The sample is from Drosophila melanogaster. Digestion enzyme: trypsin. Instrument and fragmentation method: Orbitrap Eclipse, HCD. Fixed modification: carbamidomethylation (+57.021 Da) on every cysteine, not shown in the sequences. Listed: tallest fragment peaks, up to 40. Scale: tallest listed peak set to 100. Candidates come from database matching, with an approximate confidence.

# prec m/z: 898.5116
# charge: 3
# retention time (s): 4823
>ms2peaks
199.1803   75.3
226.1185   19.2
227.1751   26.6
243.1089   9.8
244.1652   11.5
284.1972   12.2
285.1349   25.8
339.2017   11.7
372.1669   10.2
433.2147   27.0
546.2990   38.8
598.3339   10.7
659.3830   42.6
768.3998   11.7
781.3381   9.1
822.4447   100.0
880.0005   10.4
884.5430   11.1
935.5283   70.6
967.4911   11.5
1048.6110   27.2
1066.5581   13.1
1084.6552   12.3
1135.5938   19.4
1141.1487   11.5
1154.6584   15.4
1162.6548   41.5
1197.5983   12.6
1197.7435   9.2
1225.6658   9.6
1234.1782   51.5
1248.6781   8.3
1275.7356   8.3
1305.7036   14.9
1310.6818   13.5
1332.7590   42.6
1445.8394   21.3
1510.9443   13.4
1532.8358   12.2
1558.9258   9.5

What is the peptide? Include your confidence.
IIGESESKYKLLGLNLLYLLSGNR
Conf.: 99%
Alternative assignments: none

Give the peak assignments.
mz,ion
199.1803,a2
227.1751,b2
284.1972,b3
433.2147,y4
546.2990,y5
659.3830,y6
822.4447,y7
880.0005,b16++
935.5283,y8
1048.6110,y9
1135.5938,b10
1141.1487,y20++
1162.6548,y10
1225.6658,y22-NH3++
1234.1782,y22++
1248.6781,b11
1275.7356,y11
1332.7590,y12
1445.8394,y13
1558.9258,y14

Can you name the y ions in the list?
y4, y5, y6, y7, y8, y9, y10, y11, y12, y13, y14, y20 and y22.

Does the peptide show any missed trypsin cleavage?
2, after K8 and K10.